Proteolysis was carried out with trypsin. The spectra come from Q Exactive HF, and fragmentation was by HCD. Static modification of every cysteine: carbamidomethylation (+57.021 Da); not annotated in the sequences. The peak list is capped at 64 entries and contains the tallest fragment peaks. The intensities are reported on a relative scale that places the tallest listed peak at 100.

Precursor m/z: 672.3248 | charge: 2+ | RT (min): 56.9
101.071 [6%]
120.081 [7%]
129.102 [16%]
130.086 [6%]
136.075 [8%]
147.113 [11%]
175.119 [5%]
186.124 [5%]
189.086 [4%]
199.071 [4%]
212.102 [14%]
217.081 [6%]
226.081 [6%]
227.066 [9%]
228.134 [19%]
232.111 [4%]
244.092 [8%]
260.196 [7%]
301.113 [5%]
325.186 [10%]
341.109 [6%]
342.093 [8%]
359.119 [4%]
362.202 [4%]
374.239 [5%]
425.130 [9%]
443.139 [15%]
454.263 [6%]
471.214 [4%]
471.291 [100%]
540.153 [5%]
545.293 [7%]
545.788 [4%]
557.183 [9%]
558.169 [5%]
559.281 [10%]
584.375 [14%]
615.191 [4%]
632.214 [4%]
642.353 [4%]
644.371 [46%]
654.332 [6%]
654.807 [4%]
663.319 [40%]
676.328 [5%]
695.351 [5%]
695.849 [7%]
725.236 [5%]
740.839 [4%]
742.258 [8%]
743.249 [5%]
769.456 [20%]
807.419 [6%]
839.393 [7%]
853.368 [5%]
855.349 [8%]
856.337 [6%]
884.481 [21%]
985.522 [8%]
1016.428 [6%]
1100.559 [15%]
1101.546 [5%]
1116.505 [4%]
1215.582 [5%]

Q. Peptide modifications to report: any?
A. No, nothing to report.

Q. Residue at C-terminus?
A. K, that is, lysine.

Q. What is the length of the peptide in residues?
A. 12 residues.

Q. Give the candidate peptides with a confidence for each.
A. EDNTDGQIPNIK, 85% / ENDTDGQIPNIK, 15%

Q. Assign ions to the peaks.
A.
101.071	imm Q
129.102	y1-H2O
130.086	y1-NH3
147.113	y1
212.102	internal PN
217.081	a2
227.066	b2-H2O
228.134	internal NI
260.196	y2
301.113	internal DGQ
325.186	internal IPN
341.109	b3-H2O
342.093	b3-NH3
359.119	b3
374.239	y3
443.139	b4-NH3
454.263	y4-NH3
471.291	y4
557.183	b5-H2O
558.169	b5-NH3
584.375	y5
615.191	b6-NH3
632.214	b6
663.319	prec-H2O^2+
742.258	b7-H2O
743.249	b7-NH3
769.456	y7
855.349	b8-H2O
856.337	b8-NH3
884.481	y8
985.522	y9

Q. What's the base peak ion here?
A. Assignment for m/z 471.291: y4, i.e. the last 4 residues (PNIK), charge 1+.

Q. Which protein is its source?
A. Molybdopterin-dependent oxidoreductase (JAY77_12555, A0A9E4TT71, Candidatus Thiodiazotropha), residues 478 to 489.